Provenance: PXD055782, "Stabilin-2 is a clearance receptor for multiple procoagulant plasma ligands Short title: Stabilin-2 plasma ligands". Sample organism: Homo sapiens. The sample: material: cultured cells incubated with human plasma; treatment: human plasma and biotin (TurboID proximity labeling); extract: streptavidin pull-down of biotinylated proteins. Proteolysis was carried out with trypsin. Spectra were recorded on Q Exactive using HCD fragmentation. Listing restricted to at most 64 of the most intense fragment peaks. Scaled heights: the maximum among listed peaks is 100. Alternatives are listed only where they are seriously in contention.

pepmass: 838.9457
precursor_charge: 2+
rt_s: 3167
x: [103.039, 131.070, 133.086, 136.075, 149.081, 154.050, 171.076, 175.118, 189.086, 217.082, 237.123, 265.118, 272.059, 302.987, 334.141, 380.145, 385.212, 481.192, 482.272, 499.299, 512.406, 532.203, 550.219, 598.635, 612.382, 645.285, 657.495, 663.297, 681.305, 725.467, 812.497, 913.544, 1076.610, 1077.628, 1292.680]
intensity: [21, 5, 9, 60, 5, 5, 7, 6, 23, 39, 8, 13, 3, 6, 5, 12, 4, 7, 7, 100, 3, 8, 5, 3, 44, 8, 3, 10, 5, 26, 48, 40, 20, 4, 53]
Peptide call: LDRSEYTSLIPNLR, secure, 99%
Modifications: none; Formula: C73H121N21O24; Theoretical neutral mass: 1675.8893 Da; Mass error: -7.4 ppm; Intensity explained: 82%; Bonds covered: 8 of 13; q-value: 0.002; Organism: Homo sapiens; Precursor neutral mass: 1675.877 Da; Order taken from the database: L1-R3, S4-E5, P11-L13
Identified fragments:
136.075  Imm-Y
171.076  internal-TS-18
175.118  y1
189.086  internal-TS
217.082  internal-SE
237.123  internal-YT-28
265.118  internal-YT
380.145  internal-SEY
481.192  internal-SEYT
482.272  y4-17
499.299  y4
612.382  y5
725.467  y6
812.497  y7
913.544  y8
1076.610  y9
1292.680  y11